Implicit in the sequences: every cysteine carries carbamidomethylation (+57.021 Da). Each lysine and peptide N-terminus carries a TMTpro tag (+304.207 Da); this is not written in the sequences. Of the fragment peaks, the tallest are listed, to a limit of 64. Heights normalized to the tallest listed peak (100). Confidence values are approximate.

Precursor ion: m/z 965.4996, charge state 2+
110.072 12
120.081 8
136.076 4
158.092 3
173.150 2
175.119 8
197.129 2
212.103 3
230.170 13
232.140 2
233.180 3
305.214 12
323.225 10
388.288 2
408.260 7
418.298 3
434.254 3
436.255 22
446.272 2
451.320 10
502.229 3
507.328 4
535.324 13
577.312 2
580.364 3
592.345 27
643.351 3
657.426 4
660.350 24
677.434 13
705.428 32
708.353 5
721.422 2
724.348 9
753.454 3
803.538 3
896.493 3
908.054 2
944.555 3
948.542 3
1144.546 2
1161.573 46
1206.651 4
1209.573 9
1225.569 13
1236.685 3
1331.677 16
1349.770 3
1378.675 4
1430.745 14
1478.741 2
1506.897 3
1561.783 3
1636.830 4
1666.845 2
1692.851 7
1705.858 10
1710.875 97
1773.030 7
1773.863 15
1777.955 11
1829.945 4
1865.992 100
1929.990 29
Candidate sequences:
1) MVGIPAAFDM(ox)MLTGR | 95%
2) MVGIPAAFDMM(ox)LTGR | 5%
Formula: C78[13C]7H141N19[15N]2O23S3
Calculated mass: 1928.9847 Da
Backbone bonds with an ion: 10 of 14
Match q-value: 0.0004
From protein: Trifunctional enzyme subunit alpha, mitochondrial (HADHA, A0A9F2NGY9)
Position in protein: 197-211
Fragment assignments (top candidate):
110.072 12 ?
120.081 8 Imm-F
136.076 4 ?
158.092 3 y1-NH3+
173.150 2 ?
175.119 8 y1+
197.129 2 ?
212.103 3 ?
230.170 13 ?
232.140 2 y2+
233.180 3 ?
305.214 12 cleaved tag
323.225 10 ?
388.288 2 ?
408.260 7 a1+
418.298 3 ?
434.254 3 ?
436.255 22 b1+
446.272 2 y4+
451.320 10 ?
502.229 3 int(PAAFD)
507.328 4 a2+
535.324 13 b2+
577.312 2 y5+
580.364 3 ?
592.345 27 b3+
643.351 3 ?
657.426 4 ?
660.350 24 y6-CH4SO+
677.434 13 a4+
705.428 32 b4+
708.353 5 ?
721.422 2 ?
724.348 9 y6+
753.454 3 ?
803.538 3 ?
896.493 3 ?
908.054 2 ?
944.555 3 b7+
948.542 3 ?
1144.546 2 ?
1161.573 46 y11-CH4SO+
1206.651 4 b9+
1209.573 9 ?
1225.569 13 y11+
1236.685 3 ?
1331.677 16 y13-CH4SO+
1349.770 3 ?
1378.675 4 ?
1430.745 14 y14-CH4SO+
1478.741 2 ?
1506.897 3 ?
1561.783 3 ?
1636.830 4 ?
1666.845 2 ?
1692.851 7 ?
1705.858 10 ?
1710.875 97 ?
1773.030 7 ?
1773.863 15 ?
1777.955 11 ?
1829.945 4 ?
1865.992 100 ?
1929.990 29 p+

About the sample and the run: Organism(s): Python bivittatus. Recorded for this sample: material: heart ventricle tissue; mixed: pooled feeding timepoints (TMT multiplex). The protein sample was treated with trypsin for digestion. The experiment used Q Exactive HF-X as its mass spectrometer. Fragment m/z values are singly charged equivalents where a charge could be assigned, and as recorded otherwise.